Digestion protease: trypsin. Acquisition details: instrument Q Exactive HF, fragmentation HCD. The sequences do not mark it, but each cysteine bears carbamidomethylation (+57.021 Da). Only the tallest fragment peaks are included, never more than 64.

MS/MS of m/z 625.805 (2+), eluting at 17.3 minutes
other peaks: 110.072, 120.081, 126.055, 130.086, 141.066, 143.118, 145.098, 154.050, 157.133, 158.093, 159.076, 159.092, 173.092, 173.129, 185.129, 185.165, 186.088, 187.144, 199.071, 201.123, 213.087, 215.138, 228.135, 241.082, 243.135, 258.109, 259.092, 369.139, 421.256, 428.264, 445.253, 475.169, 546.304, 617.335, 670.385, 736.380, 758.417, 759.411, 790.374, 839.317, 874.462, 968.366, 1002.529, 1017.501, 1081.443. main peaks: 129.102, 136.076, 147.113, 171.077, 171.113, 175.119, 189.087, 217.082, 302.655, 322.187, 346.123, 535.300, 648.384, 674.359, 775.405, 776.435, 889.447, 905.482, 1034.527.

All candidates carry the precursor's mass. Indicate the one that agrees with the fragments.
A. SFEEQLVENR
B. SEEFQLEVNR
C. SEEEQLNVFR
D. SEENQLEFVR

Candidate C: SEEEQLNVFR. Matched b and y ions: 2 for A, 6 for B, 11 for C and 6 for D.

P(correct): 99%
Marked peaks: y1+ 175.119, y2+ 322.187, y3+ 421.256, y4+ 535.300, y5+ 648.384, y6+ 776.435, y7+ 905.482, y8+ 1034.527, b2+ 217.082, b3+ 346.123, b4+ 475.169, y1-NH3+ 158.093, y6-NH3+ 759.411, y8-NH3+ 1017.501, b2-H2O+ 199.071, a2+ 189.087, LN internal 228.135, EE-H2O internal 241.082, EQ internal 258.109, EE internal 259.092, imm F 120.081